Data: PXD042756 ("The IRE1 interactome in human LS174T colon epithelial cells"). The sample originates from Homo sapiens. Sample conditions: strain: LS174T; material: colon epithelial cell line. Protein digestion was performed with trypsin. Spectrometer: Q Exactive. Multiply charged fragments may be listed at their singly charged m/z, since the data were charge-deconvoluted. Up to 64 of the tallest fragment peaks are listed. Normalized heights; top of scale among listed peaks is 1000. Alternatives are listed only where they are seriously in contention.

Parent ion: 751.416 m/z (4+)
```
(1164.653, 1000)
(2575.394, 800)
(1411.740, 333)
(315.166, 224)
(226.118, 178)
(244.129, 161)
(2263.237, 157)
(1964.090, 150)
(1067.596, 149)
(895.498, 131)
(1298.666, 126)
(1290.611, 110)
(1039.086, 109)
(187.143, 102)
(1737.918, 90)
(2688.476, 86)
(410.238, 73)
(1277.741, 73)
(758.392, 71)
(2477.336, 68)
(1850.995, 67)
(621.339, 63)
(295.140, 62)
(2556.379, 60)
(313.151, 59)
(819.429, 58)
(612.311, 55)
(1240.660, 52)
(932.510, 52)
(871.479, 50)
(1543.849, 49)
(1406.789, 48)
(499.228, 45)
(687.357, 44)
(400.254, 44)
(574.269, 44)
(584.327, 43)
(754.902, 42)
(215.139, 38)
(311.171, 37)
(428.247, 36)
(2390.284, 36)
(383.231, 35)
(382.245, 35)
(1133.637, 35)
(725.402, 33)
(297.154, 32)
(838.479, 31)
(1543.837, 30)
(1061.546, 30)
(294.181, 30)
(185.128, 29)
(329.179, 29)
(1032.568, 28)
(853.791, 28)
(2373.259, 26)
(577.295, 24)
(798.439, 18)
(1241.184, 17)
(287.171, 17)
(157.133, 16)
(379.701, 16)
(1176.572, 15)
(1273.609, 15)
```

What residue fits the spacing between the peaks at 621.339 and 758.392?
The distance between the peaks is 137.053, which fits the residue mass of histidine (H), 137.059.

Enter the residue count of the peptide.
A total of 27 residues.

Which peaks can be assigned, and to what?
y5 621.34 | y5^2+ 311.17 | y6 758.39 | y6^2+ 379.70 | y7 871.48 | y9 1067.60 | y10 1164.65 | y11 1277.74 | y12 1406.79 | y13 1543.84 | y15 1737.92 | y16 1851.00 | y17 1964.09 | y18^2+ 1039.09 | y19 2263.24 | y22 2575.39 | y23 2688.48 | b3 244.13 | b4 315.17 | b5 428.25 | b3-H2O 226.12 | b4-H2O 297.15 | b5-H2O 410.24 | a4 287.17 | a5 400.25 | int. AL-CO 157.13 | int. AL 185.13 | int. PPV 294.18 | int. PSQ-H2O 295.14 | int. PSQ 313.15 | int. PSQW 499.23 | int. PSQWL 612.31

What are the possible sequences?
1) GSVALPSQWLLIGHHELPPVLHTTMLR | firm, 99%

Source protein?
Serine/threonine-protein kinase/endoribonuclease IRE2 (ERN2, Q76MJ5), residues 349 to 375.

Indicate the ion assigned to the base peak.
What appears at m/z 1164.653 is y10, namely the last 10 residues (PPVLHTTMLR), charge 1+.

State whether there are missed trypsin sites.
Zero missed sites.